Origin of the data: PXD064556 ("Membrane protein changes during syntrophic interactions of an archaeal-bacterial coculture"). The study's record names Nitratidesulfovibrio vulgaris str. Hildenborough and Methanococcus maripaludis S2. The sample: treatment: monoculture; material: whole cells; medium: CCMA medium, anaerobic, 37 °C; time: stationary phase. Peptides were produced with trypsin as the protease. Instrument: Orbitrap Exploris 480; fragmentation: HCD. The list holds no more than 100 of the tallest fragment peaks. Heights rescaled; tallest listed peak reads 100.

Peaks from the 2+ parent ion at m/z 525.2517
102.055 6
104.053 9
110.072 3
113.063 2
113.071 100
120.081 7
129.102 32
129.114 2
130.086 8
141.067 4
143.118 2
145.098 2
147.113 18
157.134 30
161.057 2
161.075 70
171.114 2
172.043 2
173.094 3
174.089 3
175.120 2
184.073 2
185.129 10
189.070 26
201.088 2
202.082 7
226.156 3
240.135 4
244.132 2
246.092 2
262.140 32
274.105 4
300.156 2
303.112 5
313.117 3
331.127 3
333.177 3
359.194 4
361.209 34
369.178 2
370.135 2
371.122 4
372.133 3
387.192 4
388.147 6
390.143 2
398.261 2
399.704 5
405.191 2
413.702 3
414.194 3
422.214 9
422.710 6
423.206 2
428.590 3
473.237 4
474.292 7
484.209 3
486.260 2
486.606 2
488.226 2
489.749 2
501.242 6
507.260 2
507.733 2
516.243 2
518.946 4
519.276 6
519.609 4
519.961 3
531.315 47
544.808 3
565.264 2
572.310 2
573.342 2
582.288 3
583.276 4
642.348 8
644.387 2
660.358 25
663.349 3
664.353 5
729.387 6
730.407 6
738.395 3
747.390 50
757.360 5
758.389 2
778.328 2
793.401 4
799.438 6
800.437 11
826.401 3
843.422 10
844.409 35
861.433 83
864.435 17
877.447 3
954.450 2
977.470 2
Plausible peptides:
1. GMNSEGIVDK [0.99]
Modified residues: none
Chemical formula: C42H72N12O17S
Precursor mass error: +2.8 ppm
Share of listed intensity explained: 61%
Bond coverage: 8 of 9
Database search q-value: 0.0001
Neutral mass: 1048.489 Da
Interpreted peaks: y8 861.433, a2 161.075, y7 747.390, y5 531.315, y8-NH3 844.409, y3 361.209, y2 262.140, y1-H2O 129.102, b2 189.070, y6 660.358, y1 147.113, y8-H2O 843.422, M immonium 104.053, y8-H2O^2+ 422.214, y6-H2O 642.348, y1-NH3 130.086, y4 474.292, internal NS 202.082, E immonium 102.055, internal NSEG 388.147, y8-NH3^2+ 422.710, b3 303.112, internal SEG 274.105, internal NS-CO 174.089, internal NSE 331.127, b4-H2O 372.133, internal NSE-H2O 313.117, b4 390.143, y9-NH3^2+ 488.226, internal GI 171.114, internal MN 246.092, parent-H2O^2+ 516.243, internal GI-CO 143.118, internal EGI 300.156, internal NS-H2O 184.073, y2-H2O 244.132